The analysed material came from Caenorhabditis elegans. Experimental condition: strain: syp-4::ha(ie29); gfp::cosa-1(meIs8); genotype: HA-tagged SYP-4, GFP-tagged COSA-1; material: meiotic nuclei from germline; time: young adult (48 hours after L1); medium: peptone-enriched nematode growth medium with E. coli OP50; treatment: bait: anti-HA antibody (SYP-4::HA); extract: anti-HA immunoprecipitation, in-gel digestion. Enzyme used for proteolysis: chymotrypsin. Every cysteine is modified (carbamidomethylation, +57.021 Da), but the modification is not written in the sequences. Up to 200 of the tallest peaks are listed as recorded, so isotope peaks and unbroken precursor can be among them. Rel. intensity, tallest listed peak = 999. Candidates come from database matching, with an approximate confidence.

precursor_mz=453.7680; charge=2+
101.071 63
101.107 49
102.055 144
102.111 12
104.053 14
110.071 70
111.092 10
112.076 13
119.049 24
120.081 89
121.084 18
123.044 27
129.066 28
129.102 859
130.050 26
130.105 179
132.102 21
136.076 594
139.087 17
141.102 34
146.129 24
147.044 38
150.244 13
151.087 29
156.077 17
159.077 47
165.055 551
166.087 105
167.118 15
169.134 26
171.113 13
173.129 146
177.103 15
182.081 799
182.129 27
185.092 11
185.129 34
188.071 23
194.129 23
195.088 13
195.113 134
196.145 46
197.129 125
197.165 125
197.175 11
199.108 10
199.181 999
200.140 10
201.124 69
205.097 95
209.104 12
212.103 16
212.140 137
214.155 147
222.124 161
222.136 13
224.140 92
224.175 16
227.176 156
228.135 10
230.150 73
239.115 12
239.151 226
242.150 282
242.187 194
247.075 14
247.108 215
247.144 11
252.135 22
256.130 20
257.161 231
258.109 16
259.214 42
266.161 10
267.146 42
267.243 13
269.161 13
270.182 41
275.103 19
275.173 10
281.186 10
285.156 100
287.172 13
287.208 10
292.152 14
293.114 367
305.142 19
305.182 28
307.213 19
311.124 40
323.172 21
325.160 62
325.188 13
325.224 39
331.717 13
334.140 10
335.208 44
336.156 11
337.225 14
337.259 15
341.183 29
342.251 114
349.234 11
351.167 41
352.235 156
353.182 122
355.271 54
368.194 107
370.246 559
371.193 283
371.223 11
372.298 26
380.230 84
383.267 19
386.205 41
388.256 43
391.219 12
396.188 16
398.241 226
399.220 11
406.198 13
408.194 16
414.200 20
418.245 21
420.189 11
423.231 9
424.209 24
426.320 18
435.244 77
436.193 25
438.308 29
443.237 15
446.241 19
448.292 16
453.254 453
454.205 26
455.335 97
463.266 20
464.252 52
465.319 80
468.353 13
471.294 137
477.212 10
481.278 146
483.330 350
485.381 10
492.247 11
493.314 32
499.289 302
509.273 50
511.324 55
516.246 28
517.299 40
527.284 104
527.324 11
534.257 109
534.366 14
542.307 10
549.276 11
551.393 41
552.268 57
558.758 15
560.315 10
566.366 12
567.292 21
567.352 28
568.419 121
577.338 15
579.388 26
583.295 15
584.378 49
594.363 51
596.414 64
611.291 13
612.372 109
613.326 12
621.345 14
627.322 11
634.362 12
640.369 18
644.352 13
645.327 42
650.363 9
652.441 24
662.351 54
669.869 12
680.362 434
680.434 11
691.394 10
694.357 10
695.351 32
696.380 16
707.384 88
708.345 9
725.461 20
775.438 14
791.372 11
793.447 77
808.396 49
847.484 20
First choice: IIKQLEY, 99%
Modifications: none; Molecular formula: C43H71N9O12; From protein: Lupus La protein (ssb-1, O01806); Position in protein: 16-22; Residues whose order the peaks leave open: none
Fragment assignments:
101.071 imm. Q
101.107 imm. K
102.055 imm. E
102.111 imm. K M+1
136.076 imm. Y
182.081 y1+
199.181 a2+
227.176 b2+
293.114 y2-H2O+
311.124 y2+
337.259 b3-H2O+
353.182 internal-QLE-H2O
355.271 b3+
370.246 internal-IKQ
371.193 internal-QLE
406.198 y3-H2O+
424.209 y3+
455.335 a4+
465.319 b4-H2O+
483.330 b4+
499.289 internal-KQLE
534.257 y4-H2O+
552.268 y4+
568.419 a5+
579.388 b5-NH3+
596.414 b5+
662.351 y5-H2O+
680.362 y5+
725.461 b6+
775.438 y6-H2O+
793.447 y6+